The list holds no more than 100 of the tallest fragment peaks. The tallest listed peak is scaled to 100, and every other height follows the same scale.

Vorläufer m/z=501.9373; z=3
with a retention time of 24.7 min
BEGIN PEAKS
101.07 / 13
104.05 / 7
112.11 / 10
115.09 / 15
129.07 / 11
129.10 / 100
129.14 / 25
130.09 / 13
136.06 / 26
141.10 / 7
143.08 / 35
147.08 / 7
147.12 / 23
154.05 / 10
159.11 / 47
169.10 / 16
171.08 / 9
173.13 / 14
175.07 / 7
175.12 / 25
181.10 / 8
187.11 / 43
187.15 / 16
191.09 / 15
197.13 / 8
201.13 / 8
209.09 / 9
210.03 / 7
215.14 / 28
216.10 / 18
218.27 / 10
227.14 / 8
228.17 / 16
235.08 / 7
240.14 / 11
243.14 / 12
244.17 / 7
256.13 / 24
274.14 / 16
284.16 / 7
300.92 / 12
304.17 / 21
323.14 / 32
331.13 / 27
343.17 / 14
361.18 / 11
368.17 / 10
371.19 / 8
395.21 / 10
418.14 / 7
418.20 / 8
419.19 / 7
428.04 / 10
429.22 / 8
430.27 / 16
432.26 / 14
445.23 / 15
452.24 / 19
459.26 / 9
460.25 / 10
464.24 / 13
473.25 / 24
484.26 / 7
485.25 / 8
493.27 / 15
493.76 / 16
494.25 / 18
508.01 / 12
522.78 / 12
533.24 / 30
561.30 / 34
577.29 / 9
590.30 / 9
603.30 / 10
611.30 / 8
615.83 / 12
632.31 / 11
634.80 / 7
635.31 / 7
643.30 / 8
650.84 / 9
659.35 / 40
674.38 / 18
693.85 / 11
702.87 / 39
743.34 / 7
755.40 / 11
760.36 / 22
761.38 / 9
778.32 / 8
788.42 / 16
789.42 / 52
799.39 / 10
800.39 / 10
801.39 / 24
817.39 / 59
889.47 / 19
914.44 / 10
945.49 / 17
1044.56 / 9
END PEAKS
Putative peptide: VSSSVVKP[+15.9949]NNEATR, probability 0.70
Measured neutral mass: 1502.790 Da
Peak labels: y1 at 175.12; y5 at 590.30; y7 at 817.39; y8 at 945.49; y8^2+ at 473.25; y9 at 1044.56; y9^2+ at 522.78; y11^2+ at 615.83; y12^2+ at 659.35; y13^2+ at 702.87; b2 at 187.11; b3 at 274.14; b4 at 361.18; b5 at 460.25; y7-18 at 799.39; y8-18^2+ at 464.24; y12-17^2+ at 650.84; y13-18^2+ at 693.85; b2-18 at 169.10; b3-18 at 256.13; b4-18 at 343.17; a2 at 159.11

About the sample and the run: Experimental condition: material: bacterial cells; medium: meat simulation medium; time: exponential growth phase. Digestion: trypsin. Instrument: Q Exactive HF-X, HCD.